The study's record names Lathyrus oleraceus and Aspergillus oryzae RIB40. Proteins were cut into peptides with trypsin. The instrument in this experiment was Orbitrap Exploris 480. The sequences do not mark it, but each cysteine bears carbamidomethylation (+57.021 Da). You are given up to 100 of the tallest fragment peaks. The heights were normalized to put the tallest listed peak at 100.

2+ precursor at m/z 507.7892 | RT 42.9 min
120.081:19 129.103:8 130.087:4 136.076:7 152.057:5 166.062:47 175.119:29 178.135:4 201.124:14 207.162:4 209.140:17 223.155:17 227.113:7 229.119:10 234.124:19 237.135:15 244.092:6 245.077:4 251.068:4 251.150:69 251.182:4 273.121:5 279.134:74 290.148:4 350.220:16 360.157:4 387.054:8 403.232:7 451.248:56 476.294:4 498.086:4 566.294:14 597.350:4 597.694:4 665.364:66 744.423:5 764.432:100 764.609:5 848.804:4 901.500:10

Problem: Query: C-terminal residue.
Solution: Arginine, R.

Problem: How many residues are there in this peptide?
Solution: 8 residues in total.

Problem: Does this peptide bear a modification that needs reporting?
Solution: Nope.

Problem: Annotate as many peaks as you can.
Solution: 175.119 -> y1 +R; 290.148 -> y2 +D; 403.232 -> y3 +L; 566.294 -> y4 +Y; 665.364 -> y5 +V; 764.432 -> y6 +V; 901.500 -> y7 +H; 451.248 -> y7²⁺; 251.150 -> b2 +IH; 350.220 -> b3 +V; 273.121 -> y2-NH3; 223.155 -> a2; 201.124 -> int. LD-CO; 209.140 -> int. HV-CO; 229.119 -> int. LD; 237.135 -> int. HV; 136.076 -> immonium Y

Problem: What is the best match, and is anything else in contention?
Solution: IHVVYLDR
Probability correct: 99%

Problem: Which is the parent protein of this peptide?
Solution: SspA (sspA, C5H8J4, Aspergillus oryzae), residues 75 to 82.

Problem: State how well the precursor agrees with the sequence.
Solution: Compared with the calculated m/z (507.7902), the error amounts to -1.9 ppm.